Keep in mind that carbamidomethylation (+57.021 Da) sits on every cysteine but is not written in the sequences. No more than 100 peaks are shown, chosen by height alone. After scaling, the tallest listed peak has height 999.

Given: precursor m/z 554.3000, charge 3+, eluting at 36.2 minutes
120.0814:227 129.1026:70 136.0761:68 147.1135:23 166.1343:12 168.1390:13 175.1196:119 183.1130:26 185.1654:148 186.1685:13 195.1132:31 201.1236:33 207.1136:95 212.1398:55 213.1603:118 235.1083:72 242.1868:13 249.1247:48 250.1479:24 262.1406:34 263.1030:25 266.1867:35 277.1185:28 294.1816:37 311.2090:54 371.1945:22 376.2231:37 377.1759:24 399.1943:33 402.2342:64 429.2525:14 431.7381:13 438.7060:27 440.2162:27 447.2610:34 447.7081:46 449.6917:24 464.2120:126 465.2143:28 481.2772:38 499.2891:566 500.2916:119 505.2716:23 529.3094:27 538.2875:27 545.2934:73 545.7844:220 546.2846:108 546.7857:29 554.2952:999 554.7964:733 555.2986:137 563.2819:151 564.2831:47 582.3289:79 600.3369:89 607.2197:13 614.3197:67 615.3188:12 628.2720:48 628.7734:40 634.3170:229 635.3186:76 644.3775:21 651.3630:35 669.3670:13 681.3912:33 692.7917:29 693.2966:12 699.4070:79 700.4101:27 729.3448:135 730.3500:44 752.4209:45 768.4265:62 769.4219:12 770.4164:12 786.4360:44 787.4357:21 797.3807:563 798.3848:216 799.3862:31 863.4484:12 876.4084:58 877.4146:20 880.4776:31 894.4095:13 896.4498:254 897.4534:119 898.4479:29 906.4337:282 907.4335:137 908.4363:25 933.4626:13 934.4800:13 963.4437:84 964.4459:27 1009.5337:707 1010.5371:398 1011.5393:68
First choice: RYFKGIVYAVSSDR [near certain, 98%]
Calculated mass: 1659.8733 Da; Intensity explained: 42%; Source protein: Neuronal migration protein doublecortin (DCX, O43602); Protein positions: 63-76; Taxon: Homo sapiens; Stretches of unproven order: R1-G5, S12-D13
Fragment ions:
120.0814 immonium F
136.0761 immonium Y
175.1196 y1
185.1654 int IV-28
186.1685 int IV-28 13C
207.1136 int YA-28
213.1603 int IV
235.1083 int YA
376.2231 int IVY
377.1759 y3
399.1943 y7^2+
440.2162 y8-17^2+
447.2610 int IVYA
464.2120 y4
465.2143 y4 13C
505.2716 y9^2+
563.2819 y5
564.2831 y5 13C
634.3170 y6
635.3186 y6 13C
797.3807 y7
798.3848 y7 13C
799.3862 y7 13C2
896.4498 y8
897.4534 y8 13C
1009.5337 y9
1010.5371 y9 13C
1011.5393 y9 13C2

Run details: This one is from Homo sapiens. Fragmentation: HCD.